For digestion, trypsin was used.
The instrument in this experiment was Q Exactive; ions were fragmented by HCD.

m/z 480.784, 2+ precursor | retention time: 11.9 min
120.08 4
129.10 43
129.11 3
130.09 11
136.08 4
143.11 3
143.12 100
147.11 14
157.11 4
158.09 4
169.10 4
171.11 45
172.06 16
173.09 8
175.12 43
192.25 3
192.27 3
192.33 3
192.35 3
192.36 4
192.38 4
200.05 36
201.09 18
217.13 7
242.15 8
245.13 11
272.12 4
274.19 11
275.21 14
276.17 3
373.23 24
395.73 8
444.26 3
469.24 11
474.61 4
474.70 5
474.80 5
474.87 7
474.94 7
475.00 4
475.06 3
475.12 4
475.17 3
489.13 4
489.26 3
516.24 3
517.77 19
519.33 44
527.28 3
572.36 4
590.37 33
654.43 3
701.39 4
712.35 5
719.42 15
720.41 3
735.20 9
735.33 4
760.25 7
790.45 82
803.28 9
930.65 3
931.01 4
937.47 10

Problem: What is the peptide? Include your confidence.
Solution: AVAEAPFKK - very high

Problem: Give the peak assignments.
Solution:
147.11	y1 +K
275.21	y2 +K
519.33	y4 +PF
590.37	y5 +A
719.42	y6 +E
790.45	y7 +A
395.73	y7++
171.11	b2 +AV
242.15	b3 +A
129.10	y1-H2O
130.09	y1-NH3
143.12	a2
169.10	int AP
173.09	int AE-CO
201.09	int AE
217.13	int PF-CO
245.13	int PF
272.12	int AEA
276.17	int FK
373.23	int PFK
444.26	int APFK
120.08	imm(F)

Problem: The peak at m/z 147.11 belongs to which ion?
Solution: The peak at m/z 147.11 comes from y1, that is, the last residue (K), charge 1+.

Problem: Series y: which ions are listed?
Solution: y1, y2, y4, y5, y6 and y7.

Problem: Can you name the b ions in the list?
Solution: b2 and b3.

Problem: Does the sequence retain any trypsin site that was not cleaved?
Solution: 1 altogether: after K8.